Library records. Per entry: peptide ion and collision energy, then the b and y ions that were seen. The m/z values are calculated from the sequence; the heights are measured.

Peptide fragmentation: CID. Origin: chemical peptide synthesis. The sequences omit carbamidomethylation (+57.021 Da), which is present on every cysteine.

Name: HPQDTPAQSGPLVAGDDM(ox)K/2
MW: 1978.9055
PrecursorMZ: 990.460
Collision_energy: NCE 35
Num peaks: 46
294.148 107 y2
363.178 5 b3
409.175 96 y3
478.204 68 b4
481.237 6 y9++
510.231 8 b10++
524.202 29 y4
553.263 15 y11++
558.757 4 b11++
579.252 36 b5
581.224 132 y5
615.299 4 b12++
617.293 1 y12++
652.261 296 y6
664.833 5 b13++
676.305 4 b6
700.352 1 b14++
701.338 18 y14++
747.342 26 b7
751.329 113 y7
786.376 6 b16++
809.375 4 y16++
864.413 64 y8
873.404 147 y17++
875.401 87 b8
917.407 23 b18++
921.931 999 y18++
961.466 81 y9
962.433 99 b9
1018.487 104 y10
1019.454 81 b10
1105.519 128 y11
1116.507 3 b11
1229.591 46 b12
1233.578 26 y12
1328.659 242 b13
1399.696 122 b14
1401.668 190 y14
1456.718 25 b15
1502.716 239 y15
1571.745 80 b16
1617.742 192 y16
1686.772 203 b17
1745.801 168 y17
1833.807 4 b18
1842.854 2 y18

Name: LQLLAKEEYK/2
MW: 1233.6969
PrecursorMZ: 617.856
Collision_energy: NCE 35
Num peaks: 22
242.150 487 b2
310.176 567 y2
355.234 335 b3
384.200 9 y6++
398.750 5 b7++
439.219 60 y3
440.742 75 y7++
468.318 68 b4
497.284 354 y8++
539.355 93 b5
544.803 7 b9++
561.314 175 y9++
568.261 179 y4
667.450 37 b6
696.356 264 y5
767.393 639 y6
796.493 122 b7
880.477 716 y7
925.535 786 b8
993.562 999 y8
1088.599 153 b9
1121.620 14 y9

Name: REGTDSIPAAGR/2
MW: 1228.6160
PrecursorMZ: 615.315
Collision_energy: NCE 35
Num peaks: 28
175.119 8 y1
232.140 7 y2
286.151 42 b2
292.679 1 y6++
303.178 9 y3
323.643 1 b6++
343.172 7 b3
374.215 5 y4
380.185 2 b7++
428.712 6 b8++
444.220 17 b4
444.233 17 y9++
464.230 3 b9++
471.267 141 y5
499.749 6 b10++
559.247 806 b5
584.352 92 y6
646.279 57 b6
671.383 999 y7
759.363 250 b7
786.410 31 y8
856.416 6 b8
887.458 9 y9
927.453 57 b9
944.480 91 y10
998.490 55 b10
1055.512 105 b11
1073.522 116 y11

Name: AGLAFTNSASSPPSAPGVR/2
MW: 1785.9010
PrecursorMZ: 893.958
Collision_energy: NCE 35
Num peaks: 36
274.187 4 y2
313.187 4 b4
331.209 6 y3
428.262 289 y4
434.238 1 y9++
460.255 26 b5
499.299 72 y5
513.272 1 y11++
556.788 4 y12++
561.303 22 b6
586.331 13 y6
675.346 22 b7
683.383 55 y7
737.868 33 y15++
762.378 29 b8
773.386 13 y16++
780.436 999 y8
833.415 64 b9
858.439 15 y18++
867.468 230 y9
920.447 53 b10
954.500 259 y10
1007.479 257 b11
1025.537 82 y11
1104.532 13 b12
1112.569 85 y12
1201.585 5 b13
1226.612 77 y13
1288.617 46 b14
1327.660 93 y14
1359.654 200 b15
1456.707 6 b16
1474.729 28 y15
1513.728 3 b17
1545.766 1 y16
1612.797 25 b18

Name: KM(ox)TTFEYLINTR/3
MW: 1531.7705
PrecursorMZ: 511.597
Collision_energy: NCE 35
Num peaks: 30
175.119 26 y1
189.096 7 b3++
195.608 5 y3++
252.150 48 y4++
276.138 52 b2
276.167 52 y2
308.692 83 y5++
313.154 10 b5++
377.676 78 b6++
390.210 433 y3
390.224 433 y6++
454.745 27 y7++
459.207 251 b7++
478.233 35 b4
503.294 999 y4
515.749 23 b8++
528.280 25 y8++
572.291 381 b9++
578.803 16 y9++
616.378 133 y5
625.301 48 b5
629.313 83 b10++
629.327 83 y10++
679.837 79 b11++
702.845 78 y11++
754.344 139 b6
779.441 81 y6
908.484 19 y7
917.407 163 b7
1030.491 63 b8